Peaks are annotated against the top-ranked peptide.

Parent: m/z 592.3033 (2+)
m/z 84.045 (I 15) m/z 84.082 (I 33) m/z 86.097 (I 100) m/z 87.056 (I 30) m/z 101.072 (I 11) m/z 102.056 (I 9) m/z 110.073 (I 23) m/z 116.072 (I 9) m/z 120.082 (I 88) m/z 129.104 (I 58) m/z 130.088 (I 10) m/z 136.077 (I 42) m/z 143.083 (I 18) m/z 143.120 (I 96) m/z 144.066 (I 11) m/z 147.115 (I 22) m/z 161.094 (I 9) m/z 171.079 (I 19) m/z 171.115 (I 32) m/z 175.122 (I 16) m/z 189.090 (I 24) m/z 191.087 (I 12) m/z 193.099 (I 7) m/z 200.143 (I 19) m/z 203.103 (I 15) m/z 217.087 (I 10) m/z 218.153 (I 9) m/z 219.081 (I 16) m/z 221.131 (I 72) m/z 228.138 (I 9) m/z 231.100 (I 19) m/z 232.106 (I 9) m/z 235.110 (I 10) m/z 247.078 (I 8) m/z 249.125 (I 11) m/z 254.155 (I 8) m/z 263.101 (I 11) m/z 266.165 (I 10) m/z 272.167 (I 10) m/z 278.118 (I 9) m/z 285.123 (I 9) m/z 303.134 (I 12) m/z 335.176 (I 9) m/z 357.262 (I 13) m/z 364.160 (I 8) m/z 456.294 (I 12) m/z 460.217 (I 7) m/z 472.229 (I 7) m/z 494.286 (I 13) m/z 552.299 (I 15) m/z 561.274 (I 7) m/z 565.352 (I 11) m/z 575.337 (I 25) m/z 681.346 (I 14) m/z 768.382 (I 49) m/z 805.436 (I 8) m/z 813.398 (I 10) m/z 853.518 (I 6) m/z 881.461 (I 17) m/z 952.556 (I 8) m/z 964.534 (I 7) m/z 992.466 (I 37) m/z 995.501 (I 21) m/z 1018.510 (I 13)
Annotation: immonium L/I = 86.10 | immonium F = 120.08 | y6 = 768.38 | b9-NH3 = 992.47 | immonium N = 87.06 | b2 = 189.09 | y8 = 995.50 | b2-H2O = 171.08 | y7 = 881.46 | y1 = 175.12 | immonium E-H2O = 84.05 | y4 = 552.30 | y5 = 681.35 | b3 = 303.13 | b3-H2O = 285.12 | a2 = 161.09 | immonium E = 102.06
Leading candidate: STNLSEFVMR [0.99]
Modified residues: none
Molecular formula: C50H82N14O17S
Calculated monoisotopic mass: 1182.5703 Da
Precursor mass error: +18.4 ppm
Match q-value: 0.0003
Protein match: FAST kinase domain-containing protein 5, mitochondrial (FASTKD5, Q7L8L6)
Location: 329-338
Neutral mass: 1182.592 Da
Order not shown by the fragments: S1-T2, F7-M9

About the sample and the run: This sample is of Homo sapiens origin. The sample: strain: HK-2; material: cells. Proteins were subjected to digestion with trypsin. Peptides were fragmented with HCD and the spectra were recorded on Q Exactive.